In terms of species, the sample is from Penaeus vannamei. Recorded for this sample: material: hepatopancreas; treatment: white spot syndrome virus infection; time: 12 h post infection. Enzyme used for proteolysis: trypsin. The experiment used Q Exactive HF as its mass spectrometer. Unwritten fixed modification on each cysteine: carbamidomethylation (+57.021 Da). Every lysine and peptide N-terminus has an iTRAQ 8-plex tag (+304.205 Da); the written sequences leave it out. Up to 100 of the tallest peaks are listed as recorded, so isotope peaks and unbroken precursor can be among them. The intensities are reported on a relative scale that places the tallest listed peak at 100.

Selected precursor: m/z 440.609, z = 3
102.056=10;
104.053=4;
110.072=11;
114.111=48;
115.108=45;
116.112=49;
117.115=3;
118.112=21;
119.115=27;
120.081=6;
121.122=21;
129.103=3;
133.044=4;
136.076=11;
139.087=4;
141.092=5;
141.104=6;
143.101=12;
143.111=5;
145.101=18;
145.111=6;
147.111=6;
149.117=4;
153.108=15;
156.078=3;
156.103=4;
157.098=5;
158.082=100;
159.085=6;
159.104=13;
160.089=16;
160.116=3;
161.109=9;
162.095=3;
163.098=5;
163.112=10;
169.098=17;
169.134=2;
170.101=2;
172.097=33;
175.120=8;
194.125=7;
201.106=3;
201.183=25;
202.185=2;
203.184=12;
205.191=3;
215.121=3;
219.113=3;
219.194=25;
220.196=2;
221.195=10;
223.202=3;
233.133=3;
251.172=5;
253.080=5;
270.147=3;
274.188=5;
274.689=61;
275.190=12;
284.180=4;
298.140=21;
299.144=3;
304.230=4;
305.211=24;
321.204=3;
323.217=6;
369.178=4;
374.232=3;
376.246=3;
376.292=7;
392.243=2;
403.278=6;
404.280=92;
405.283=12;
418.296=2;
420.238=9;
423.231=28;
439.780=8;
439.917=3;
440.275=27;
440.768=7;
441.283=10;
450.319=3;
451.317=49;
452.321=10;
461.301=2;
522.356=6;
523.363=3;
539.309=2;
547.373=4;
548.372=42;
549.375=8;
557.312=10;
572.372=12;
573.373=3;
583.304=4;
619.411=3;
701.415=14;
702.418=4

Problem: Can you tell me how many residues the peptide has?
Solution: Residues: 7.

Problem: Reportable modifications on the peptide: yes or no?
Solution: No, none to report.

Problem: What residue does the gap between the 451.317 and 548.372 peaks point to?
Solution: The step is 97.055; proline (P) has residue mass 97.053 and matches it.

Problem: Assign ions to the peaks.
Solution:
451.317 → y1
548.372 → y2
274.689 → y2 2+
619.411 → y3
404.280 → b1
572.372 → b3
701.415 → b4
376.292 → a1
298.140 → int. PAE
369.178 → int. PAEA
102.056 → Imm-E
305.211 → intact tag
114.111 → reporter
115.108 → reporter
116.112 → reporter
117.115 → reporter
118.112 → reporter
119.115 → reporter
121.122 → reporter
275.190 → y2 2+ M+1
299.144 → int. PAE M+1
405.283 → b1 M+1
452.321 → y1 M+1
549.375 → y2 M+1
573.373 → b3 M+1
702.418 → b4 M+1

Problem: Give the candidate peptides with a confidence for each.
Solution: {"VPAEAPK": "90%"}

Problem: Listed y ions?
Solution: y1, y2 and y3.

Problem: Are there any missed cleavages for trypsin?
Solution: None were missed.

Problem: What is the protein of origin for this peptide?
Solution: tRNA (adenine(58)-N(1))-methyltransferase non-catalytic subunit TRM6 (C7M84_002627, A0A3R7MC10), residues 319 to 325.